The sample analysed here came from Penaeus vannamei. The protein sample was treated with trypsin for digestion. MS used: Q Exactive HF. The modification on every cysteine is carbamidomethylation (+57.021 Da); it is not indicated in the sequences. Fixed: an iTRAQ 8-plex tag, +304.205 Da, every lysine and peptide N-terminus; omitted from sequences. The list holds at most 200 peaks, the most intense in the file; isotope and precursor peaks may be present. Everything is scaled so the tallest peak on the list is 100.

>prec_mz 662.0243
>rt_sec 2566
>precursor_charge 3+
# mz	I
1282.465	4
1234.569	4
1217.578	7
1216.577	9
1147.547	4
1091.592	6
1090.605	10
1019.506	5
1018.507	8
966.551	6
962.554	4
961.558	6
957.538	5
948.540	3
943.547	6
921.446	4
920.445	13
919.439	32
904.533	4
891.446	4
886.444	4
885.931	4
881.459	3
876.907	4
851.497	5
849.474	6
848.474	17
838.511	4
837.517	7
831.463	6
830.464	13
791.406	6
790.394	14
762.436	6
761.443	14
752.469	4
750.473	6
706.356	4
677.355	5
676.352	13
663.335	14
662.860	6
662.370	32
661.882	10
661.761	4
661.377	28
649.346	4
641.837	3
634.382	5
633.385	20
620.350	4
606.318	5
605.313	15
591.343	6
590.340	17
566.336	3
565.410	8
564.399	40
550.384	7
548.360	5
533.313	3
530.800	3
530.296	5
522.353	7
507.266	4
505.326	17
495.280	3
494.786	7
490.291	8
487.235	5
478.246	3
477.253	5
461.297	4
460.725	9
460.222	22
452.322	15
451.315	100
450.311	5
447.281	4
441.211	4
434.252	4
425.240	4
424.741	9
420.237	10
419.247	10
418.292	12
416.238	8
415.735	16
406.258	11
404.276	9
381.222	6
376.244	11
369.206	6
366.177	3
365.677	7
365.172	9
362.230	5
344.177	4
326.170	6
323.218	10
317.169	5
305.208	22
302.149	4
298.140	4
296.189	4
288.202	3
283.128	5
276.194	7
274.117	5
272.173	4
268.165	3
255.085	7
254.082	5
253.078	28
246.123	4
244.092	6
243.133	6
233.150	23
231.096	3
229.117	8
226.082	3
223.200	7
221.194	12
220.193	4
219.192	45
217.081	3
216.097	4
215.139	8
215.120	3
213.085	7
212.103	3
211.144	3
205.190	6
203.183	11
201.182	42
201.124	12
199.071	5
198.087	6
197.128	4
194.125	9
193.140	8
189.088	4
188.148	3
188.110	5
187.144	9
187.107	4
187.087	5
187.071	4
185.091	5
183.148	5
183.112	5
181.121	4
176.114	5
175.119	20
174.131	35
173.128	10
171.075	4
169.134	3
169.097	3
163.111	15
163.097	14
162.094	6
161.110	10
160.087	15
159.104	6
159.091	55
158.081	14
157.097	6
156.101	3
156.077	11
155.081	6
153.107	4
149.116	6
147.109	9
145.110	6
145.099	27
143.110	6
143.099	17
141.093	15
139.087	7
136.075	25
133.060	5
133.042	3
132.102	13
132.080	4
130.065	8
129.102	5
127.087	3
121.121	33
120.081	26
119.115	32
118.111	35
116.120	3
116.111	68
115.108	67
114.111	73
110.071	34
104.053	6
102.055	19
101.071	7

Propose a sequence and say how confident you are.
NADANEVESWIK, 99%

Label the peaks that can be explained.
102.055 imm E, 114.111 reporter, 115.108 reporter, 116.111 reporter, 116.120 reporter, 118.111 reporter, 119.115 reporter, 121.121 reporter, 159.091 imm W, 419.247 b1, 451.315 y1, 452.322 y1 iso1, 490.291 b2, 533.313 y6^2+, 564.399 y2, 605.313 b3, 606.318 b3 iso1, 676.352 b4, 677.355 b4 iso1, 750.473 y3, 790.394 b5, 837.517 y4, 891.446 a6, 919.439 b6, 920.445 b6 iso1, 921.446 b6 iso2, 948.540 y5-H2O, 966.551 y5, 1018.507 b7, 1019.506 b7 iso1, 1147.547 b8, 1216.577 b9-H2O, 1217.578 b9-H2O iso1, 1234.569 b9

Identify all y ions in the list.
y1, y2, y3, y4, y5 and y6.

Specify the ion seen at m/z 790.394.
The peak at m/z 790.394 comes from b5, that is, the first 5 residues (NADAN), charge 1+.